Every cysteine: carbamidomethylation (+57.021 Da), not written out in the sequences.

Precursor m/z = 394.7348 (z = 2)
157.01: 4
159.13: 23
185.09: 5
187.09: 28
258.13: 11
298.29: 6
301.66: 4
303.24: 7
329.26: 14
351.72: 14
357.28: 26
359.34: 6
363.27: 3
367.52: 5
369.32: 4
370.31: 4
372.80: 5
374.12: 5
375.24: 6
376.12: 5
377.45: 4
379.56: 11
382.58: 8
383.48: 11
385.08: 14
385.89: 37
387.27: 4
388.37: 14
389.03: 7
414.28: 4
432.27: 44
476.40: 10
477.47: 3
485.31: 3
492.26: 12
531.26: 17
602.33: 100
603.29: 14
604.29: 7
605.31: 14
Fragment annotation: 375.24: y3+ +TVR; 432.27: y4+ +G; 531.26: y5+ +V; 602.33: y6+ +A; 301.66: y6++; 187.09: b2+ +SV; 258.13: b3+ +A; 357.28: b4+ +V; 157.01: y1-H2O+; 159.13: a2+; 385.89: parent-H2O++; 603.29: y6+ iso1
Rank 1: SVAVGTVR (0.98)
Monoisotopic mass: 787.4552 Da
Precursor error: -0.2 ppm
Matched intensity: 60%
Neutral mass: 787.455 Da
Order taken from the database: S1-V2, T6-R8

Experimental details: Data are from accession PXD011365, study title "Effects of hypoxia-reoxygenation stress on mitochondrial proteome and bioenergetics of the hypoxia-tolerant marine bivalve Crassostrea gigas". The analysed material came from Magallana gigas. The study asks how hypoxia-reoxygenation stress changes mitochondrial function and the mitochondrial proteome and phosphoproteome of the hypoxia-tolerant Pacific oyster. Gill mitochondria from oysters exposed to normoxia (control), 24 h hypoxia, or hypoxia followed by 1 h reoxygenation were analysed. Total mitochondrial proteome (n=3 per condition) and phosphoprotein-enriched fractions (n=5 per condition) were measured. Experimental condition: material: gill mitochondria; extract: phosphoprotein-enriched mitochondrial proteins. Enzymatic digestion was performed using trypsin. Fragment m/z values are accurate only to about 0.5.